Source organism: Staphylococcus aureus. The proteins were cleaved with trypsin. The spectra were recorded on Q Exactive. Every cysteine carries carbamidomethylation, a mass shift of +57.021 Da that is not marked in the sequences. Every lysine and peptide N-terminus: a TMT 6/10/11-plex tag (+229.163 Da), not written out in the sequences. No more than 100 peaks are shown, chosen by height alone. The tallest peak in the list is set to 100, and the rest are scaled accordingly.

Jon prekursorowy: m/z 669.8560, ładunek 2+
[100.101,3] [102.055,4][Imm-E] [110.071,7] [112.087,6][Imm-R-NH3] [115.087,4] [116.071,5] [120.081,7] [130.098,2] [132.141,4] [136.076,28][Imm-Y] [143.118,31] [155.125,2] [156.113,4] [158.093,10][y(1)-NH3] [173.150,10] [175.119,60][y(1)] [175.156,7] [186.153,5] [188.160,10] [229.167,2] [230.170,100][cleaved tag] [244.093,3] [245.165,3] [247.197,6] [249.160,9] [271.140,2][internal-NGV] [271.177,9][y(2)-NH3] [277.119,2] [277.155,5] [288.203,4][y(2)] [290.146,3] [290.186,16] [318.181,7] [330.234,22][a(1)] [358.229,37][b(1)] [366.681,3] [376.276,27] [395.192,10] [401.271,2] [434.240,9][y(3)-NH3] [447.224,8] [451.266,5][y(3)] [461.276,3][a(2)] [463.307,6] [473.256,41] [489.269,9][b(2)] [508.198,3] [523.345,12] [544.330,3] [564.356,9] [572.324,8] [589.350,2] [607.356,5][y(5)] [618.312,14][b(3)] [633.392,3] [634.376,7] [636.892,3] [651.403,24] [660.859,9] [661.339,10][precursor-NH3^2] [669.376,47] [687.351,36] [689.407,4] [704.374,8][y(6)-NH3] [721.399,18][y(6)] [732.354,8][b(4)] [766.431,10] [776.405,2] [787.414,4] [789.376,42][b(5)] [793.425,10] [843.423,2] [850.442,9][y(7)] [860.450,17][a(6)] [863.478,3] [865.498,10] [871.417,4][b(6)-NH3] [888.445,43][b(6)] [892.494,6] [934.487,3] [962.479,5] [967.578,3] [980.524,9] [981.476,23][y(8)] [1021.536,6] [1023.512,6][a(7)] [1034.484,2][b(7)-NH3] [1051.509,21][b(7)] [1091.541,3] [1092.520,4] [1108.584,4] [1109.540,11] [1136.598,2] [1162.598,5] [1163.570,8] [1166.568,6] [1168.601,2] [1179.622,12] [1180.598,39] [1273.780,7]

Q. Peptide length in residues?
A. Its length is 9 residues.

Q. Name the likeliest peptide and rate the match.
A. QMENGVYLR (prob. 0.99)